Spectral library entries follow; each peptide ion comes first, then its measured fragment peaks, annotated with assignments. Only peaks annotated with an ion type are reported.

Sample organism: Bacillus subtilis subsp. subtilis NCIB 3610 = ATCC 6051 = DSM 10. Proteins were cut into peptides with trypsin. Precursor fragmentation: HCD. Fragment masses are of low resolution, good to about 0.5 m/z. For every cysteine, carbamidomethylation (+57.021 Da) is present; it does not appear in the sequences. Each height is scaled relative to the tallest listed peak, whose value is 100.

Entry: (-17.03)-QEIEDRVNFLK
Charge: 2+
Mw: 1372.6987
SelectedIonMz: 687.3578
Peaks
- 213.20 (7) a2
- 241.16 (8) b2
- 242.22 (14) y2-H2O
- 260.18 (41) y2
- 326.21 (17) a3
- 354.12 (23) b3
- 355.18 (8) b3 iso1
- 388.88 (30) y6(2+)
- 407.21 (11) y3
- 446.38 (20) y7(2+)
- 483.11 (8) b4
- 521.23 (7) y4
- 598.18 (6) b5
- 754.21 (18) b6
- 853.48 (22) b7
- 967.39 (100) b8
- 968.50 (33) b8 iso1
- 1003.49 (8) y8-NH3
- 1114.48 (74) b9
- 1115.54 (37) b9 iso1
- 1199.56 (36) a10
How sure: 0.99

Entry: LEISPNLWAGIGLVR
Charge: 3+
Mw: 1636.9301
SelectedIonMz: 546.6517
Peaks
- 215.09 (28) a2
- 243.13 (32) b2
- 274.10 (8) y2
- 384.19 (9) b7(2+)
- 387.25 (9) y3
- 443.17 (7) b4
- 444.26 (61) y4
- 445.33 (13) y4 iso1
- 557.33 (10) y5
- 598.28 (12) y11(2+) or b11(2+)
- 614.29 (100) y6
- 615.36 (28) y6 iso1
- 654.27 (24) b6
- 655.42 (9) b6 iso1
- 685.27 (94) y7
- 686.31 (19) y7 iso1
- 767.25 (37) b7
- 768.26 (8) b7 iso1
- 871.43 (26) y8
- 872.55 (8) y8 iso1
How sure: 0.99

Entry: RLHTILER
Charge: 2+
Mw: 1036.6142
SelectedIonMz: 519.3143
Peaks
- 242.17 (11) a2
- 253.17 (23) b2-NH3
- 304.17 (13) y2
- 384.84 (37) y6(2+)
- 407.24 (19) b3
- 417.23 (13) y3
- 491.27 (12) b4-NH3
- 508.22 (24) b4
- 530.26 (20) y4
- 531.32 (7) y4 iso1
- 604.28 (16) b5-NH3
- 621.35 (43) b5
- 622.33 (10) b5 iso1
- 631.27 (52) y5
- 632.28 (10) y5 iso1
- 734.37 (40) b6
- 735.47 (10) b6 iso1
- 768.31 (61) y6
- 769.32 (23) y6 iso1
- 835.39 (47) a7
- 846.40 (18) b7-NH3
- 847.44 (6) b7-NH3 iso1
- 863.44 (100) b7
- 881.39 (70) y7
- 882.47 (23) y7 iso1
How sure: 0.99

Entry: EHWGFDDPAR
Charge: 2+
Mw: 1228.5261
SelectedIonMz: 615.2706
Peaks
- 239.04 (9) a2
- 246.13 (4) y2
- 249.16 (57) b2-H2O
- 267.08 (61) b2
- 325.13 (8) y3-H2O
- 343.17 (100) y3
- 435.12 (8) b3-H2O
- 453.17 (16) b3
- 454.26 (4) b3 iso1
- 458.16 (13) y4
- 492.16 (7) b4-H2O
- 510.10 (5) b4
- 550.82 (9) y9(2+)
- 573.14 (5) y5
- 606.46 (14) parent-H2O(2+)
- 720.24 (6) y6
- 777.23 (37) y7
- 778.20 (15) y7 iso1
- 963.32 (49) y8
- 964.39 (23) y8 iso1
How sure: 0.99